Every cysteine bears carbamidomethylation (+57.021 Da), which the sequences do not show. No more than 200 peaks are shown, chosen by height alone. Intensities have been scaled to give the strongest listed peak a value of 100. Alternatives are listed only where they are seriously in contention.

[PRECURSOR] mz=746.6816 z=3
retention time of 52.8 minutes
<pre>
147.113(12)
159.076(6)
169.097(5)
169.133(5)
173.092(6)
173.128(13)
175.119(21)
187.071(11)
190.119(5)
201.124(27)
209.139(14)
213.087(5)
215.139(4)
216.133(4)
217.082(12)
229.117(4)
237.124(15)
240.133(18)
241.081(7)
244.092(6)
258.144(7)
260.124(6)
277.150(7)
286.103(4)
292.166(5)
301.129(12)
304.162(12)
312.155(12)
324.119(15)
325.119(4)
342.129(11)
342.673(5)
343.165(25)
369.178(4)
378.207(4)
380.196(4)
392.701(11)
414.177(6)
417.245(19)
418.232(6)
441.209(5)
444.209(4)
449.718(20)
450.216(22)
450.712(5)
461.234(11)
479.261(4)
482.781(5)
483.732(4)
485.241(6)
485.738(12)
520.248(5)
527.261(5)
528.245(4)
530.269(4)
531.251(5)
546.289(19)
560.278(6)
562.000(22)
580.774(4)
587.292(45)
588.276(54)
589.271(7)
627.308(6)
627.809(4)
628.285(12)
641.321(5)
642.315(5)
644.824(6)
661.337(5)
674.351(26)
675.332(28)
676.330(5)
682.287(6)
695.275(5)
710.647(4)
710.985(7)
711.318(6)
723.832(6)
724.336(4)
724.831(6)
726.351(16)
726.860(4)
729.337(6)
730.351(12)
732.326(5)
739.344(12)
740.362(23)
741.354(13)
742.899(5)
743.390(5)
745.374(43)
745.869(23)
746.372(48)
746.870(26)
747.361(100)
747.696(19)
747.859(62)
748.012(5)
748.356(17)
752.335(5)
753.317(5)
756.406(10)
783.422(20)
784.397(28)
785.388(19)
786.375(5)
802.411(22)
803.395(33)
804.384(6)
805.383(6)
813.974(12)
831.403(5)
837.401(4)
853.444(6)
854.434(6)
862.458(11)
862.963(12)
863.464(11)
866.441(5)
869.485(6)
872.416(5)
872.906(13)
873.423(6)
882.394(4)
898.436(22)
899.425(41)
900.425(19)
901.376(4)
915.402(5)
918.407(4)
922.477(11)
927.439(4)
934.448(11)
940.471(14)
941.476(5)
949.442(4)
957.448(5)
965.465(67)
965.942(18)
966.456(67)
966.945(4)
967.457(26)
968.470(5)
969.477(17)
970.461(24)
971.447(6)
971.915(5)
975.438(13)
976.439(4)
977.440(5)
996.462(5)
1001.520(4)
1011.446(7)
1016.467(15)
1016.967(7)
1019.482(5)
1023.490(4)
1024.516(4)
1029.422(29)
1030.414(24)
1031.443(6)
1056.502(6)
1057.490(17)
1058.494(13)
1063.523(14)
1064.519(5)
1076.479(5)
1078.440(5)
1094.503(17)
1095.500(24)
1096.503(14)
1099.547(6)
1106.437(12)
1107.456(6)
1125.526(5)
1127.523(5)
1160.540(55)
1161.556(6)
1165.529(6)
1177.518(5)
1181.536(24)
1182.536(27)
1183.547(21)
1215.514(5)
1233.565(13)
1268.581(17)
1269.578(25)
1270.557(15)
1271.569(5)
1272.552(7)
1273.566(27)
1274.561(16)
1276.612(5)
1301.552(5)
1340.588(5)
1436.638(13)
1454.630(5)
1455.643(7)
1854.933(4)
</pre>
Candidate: RQ[+0.9840]TSGGPVDASSEYQQELER
Probability: 0.99
Could also be: -
Mods: deamidation on Q2 | Molecular formula: C91H144N28O38 | Intensity explained: 29% | Protein match: ATP synthase peripheral stalk subunit F6, mitochondrial (ATP5PF, P18859) | Location: 54-73 | Species: Homo sapiens | Residues the ladder does not order: R1-G5
What each peak is:
965.465	y7
588.276	b6
899.425	b9
784.397	b8
1182.536	y9+i
1273.566	b13
674.351	y5
1269.578	y10+i
343.165	b7(2+)
1181.536	y9
970.461	b10
450.216	b9(2+)
802.411	y6
1183.547	y9+2i
175.119	y1
546.289	y4
900.425	b9+i
785.388	y6-NH3
417.245	y3
1057.490	b11
1094.503	y8
1268.581	y10
1274.561	b13+i
1058.494	b11+i
1436.638	b14
312.155	int. PVD
485.738	b10(2+)
304.162	y2
628.285	b13-H2O(2+)
392.701	b8(2+)
756.406	a8
1455.643	y12+i
560.278	a6
531.251	b5
1454.630	y12
520.248	b11-H2O(2+)
441.209	b9-H2O(2+)
369.178	int. GPVD
882.394	b9-NH3

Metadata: Species of origin: Homo sapiens. Recorded for this sample: strain: NB4; material: cells; medium: RPMI-1640; method: label-free nanoLC-MS/MS, Q Exactive, Top10 HCD. Protease for the digest: trypsin. Fragmentation = HCD.